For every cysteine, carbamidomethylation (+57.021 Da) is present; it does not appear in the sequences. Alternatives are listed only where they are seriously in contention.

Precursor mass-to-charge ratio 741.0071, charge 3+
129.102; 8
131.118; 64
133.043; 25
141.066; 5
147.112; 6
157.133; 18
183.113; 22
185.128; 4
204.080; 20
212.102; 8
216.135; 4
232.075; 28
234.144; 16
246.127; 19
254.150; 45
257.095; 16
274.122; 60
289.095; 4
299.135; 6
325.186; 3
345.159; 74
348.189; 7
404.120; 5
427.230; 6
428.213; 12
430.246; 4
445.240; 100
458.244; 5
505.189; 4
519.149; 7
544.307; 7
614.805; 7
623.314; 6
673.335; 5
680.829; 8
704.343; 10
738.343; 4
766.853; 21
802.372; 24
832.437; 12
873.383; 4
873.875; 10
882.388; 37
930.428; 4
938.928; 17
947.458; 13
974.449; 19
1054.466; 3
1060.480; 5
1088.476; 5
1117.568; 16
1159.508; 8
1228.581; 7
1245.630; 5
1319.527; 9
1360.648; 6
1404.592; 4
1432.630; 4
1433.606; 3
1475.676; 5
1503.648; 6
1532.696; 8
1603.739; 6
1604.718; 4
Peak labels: 147.112 [y1], 234.144 [y2], 348.189 [y3], 445.240 [y4], 544.307 [y5], 704.343 [y6], 832.437 [y7], 947.458 [y8], 1117.568 [y10], 1245.630 [y11], 623.314 [y11^2+], 1360.648 [y12], 680.829 [y12^2+], 1475.676 [y13], 738.343 [y13^2+], 1532.696 [y14], 766.853 [y14^2+], 1603.739 [y15], 802.372 [y15^2+], 882.388 [y16^2+], 938.928 [y17^2+], 974.449 [y18^2+], 1054.466 [y19^2+], 274.122 [b2], 345.159 [b3], 458.244 [b4], 129.102 [y1-H2O], 216.135 [y2-H2O], 427.230 [y4-H2O], 428.213 [y4-NH3], 930.428 [y8-NH3], 614.805 [y11-NH3^2+], 873.383 [y16-H2O^2+], 873.875 [y16-NH3^2+], 246.127 [a2], 430.246 [a4], 157.133 [int(AL-CO)], 185.128 [int(AL)], 204.080 [int(CA-CO)], 212.102 [int(PN)], 232.075 [int(CA)], 289.095 [int(CAG)], 299.135 [int(PNS)], 404.120 [int(CAGD)], 505.189 [int(CALC)], 133.043 [imm(C(cam))]
Match: LCALCAGDDQGLDKCVPNSK (99%)
Modifications: only the fixed ones
Monoisotopic mass: 2219.9973 Da
Error: +1.0 ppm
Explained intensity: 76%
Backbone bonds with an ion: 18 of 19
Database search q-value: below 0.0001

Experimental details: Digestion was done with trypsin. Recorded on Orbitrap Exploris 480.